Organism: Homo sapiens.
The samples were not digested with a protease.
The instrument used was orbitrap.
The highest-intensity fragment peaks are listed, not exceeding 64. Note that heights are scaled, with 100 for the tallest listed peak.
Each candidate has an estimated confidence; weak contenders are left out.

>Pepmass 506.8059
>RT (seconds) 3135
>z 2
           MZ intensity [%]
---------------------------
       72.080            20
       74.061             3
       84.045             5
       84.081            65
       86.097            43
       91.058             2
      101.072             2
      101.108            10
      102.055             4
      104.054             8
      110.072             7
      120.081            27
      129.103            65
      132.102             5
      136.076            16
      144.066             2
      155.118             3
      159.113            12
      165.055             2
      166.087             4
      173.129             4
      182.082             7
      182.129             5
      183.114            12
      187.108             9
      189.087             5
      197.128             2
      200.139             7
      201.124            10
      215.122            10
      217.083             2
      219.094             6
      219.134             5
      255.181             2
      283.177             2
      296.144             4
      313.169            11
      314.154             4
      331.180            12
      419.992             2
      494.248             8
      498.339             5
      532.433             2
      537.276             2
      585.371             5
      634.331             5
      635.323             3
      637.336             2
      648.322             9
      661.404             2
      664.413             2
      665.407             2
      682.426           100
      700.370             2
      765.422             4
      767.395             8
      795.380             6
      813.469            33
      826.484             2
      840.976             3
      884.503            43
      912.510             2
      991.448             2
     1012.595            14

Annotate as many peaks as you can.
| m/z | ion |
|---|---|
| 132.10 | y1 |
| 498.34 | y4 |
| 585.37 | y5 |
| 682.43 | y6 |
| 813.47 | y7 |
| 884.50 | y8 |
| 200.14 | b2 |
| 331.18 | b3 |
| 664.41 | y6-H2O |
| 182.13 | b2-H2O |
| 183.11 | b2-NH3 |
| 313.17 | b3-H2O |
| 314.15 | b3-NH3 |
| 101.11 | a1 |
| 1012.60 | precursor |
| 84.08 | imm(K-NH3) |
| 86.10 | imm(L/I) |
| 104.05 | imm(M) |

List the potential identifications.
  KAMPSPRIL, 99%

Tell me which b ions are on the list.
b2 and b3.

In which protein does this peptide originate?
Sulfotransferase 1C2 (SULT1C2, O00338), residues 98 to 106.